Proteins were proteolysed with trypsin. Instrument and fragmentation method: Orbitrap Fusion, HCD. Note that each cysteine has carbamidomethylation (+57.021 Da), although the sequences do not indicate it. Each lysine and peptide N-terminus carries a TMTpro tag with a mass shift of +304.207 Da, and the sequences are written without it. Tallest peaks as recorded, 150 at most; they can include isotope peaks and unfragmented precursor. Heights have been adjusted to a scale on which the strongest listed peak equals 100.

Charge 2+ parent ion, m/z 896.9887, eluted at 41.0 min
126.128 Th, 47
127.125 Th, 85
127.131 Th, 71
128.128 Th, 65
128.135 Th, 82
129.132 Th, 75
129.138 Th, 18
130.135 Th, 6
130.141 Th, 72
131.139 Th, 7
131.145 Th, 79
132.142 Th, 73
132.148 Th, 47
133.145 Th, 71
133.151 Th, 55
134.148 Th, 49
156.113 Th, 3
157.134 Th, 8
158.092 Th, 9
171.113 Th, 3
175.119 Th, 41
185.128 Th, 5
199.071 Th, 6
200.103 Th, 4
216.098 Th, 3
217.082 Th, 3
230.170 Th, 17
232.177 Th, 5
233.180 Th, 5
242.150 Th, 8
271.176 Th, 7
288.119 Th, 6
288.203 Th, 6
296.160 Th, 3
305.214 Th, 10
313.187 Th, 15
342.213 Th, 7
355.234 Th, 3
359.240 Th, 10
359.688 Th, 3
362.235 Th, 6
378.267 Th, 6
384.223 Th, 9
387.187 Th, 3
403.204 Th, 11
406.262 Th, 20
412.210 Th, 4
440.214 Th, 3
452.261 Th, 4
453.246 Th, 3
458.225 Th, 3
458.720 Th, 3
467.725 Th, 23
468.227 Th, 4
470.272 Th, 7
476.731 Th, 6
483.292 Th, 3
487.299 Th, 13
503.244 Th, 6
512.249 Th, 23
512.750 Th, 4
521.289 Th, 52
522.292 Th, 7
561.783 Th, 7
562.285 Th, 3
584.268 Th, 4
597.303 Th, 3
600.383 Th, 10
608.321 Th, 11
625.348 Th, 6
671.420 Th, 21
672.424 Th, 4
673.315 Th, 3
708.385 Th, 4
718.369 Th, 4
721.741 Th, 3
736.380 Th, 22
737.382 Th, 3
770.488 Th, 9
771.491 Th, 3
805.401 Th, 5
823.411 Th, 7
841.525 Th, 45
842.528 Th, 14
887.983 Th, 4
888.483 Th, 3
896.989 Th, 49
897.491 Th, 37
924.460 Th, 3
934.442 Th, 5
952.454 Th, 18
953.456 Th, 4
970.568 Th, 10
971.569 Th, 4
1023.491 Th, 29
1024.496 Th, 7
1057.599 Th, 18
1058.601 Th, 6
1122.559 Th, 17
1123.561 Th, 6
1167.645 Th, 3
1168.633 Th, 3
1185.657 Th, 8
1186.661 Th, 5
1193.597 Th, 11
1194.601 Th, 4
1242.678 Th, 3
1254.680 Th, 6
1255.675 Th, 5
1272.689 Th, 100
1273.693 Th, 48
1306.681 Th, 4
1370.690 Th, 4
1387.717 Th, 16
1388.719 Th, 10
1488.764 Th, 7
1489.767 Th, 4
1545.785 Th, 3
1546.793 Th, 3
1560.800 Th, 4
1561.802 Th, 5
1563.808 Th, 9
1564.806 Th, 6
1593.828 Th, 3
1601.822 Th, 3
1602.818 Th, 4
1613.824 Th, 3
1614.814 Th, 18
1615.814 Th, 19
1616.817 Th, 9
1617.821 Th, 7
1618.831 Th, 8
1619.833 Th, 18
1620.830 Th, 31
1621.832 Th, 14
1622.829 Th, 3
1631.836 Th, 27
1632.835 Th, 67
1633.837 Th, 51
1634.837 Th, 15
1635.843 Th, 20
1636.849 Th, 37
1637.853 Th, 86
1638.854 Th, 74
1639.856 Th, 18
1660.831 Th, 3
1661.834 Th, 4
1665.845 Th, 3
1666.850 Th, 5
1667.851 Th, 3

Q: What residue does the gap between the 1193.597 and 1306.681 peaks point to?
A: Observed difference: 113.084. Matching residue: leucine or isoleucine (L/I). Residue mass: 113.084.

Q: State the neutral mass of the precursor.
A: 1791.963 Da, from (m/z − 1.00728) × 2.

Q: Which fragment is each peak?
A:
y1 +R 175.119
y2 +I 288.203
y3 +A 359.240
y4 +Q 487.299
y5 +I 600.383
y6 +A 671.420
y7 +V 770.488
y8 +A 841.525
y9 +E 970.568
y10 +S 1057.599
y11 +Q 1185.657
y12 +S 1272.689
y13 +D 1387.717
b1 +T 406.262
b2 +D 521.289
b3 +S 608.321
b4 +Q 736.380
b5 +S 823.411
b6 +E 952.454
b7 +A 1023.491
b8 +V 1122.559
b9 +A 1193.597
b10 +I 1306.681
y1-NH3 158.092
y2-NH3 271.176
y3-NH3 342.213
y4-NH3 470.272
y11-H2O 1167.645
y11-NH3 1168.633
y12-H2O 1254.680
y13-NH3 1370.690
b4-H2O 718.369
b5-H2O 805.401
b6-H2O 934.442
b13-NH3 1601.822
a1 378.267
a4 708.385
a6 924.460
prec-H2O++ 887.983
prec++ 896.989
int AI-CO 157.134
int AV 171.113
int AI 185.128
int SE-H2O 199.071
int QA 200.103
int SQ 216.098
int SE 217.082
int IQ 242.150
int SEA 288.119
int AIQ 313.187
int AVAI 355.234
int AIQA 384.223
int SEAV 387.187
tag ion 305.214
reporter 126.128
reporter 127.125
reporter 127.131
reporter 128.128
reporter 128.135
reporter 129.132
reporter 129.138
reporter 130.135
reporter 130.141
reporter 131.139
reporter 131.145
reporter 132.142
reporter 132.148
reporter 133.145
reporter 133.151
reporter 134.148
b2 iso1 522.292
y6 iso1 672.424
b4 iso1 737.382
y7 iso1 771.491
y8 iso1 842.528
prec-H2O++ iso1 888.483
prec++ iso1 897.491
b6 iso1 953.456
y9 iso1 971.569
b7 iso1 1024.496
y10 iso1 1058.601
b8 iso1 1123.561
y11 iso1 1186.661
b9 iso1 1194.601
y12-H2O iso1 1255.675
y12 iso1 1273.693
y13 iso1 1388.719
b13-NH3 iso1 1602.818

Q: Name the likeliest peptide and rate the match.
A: TDSQSEAVAIQAIR, secure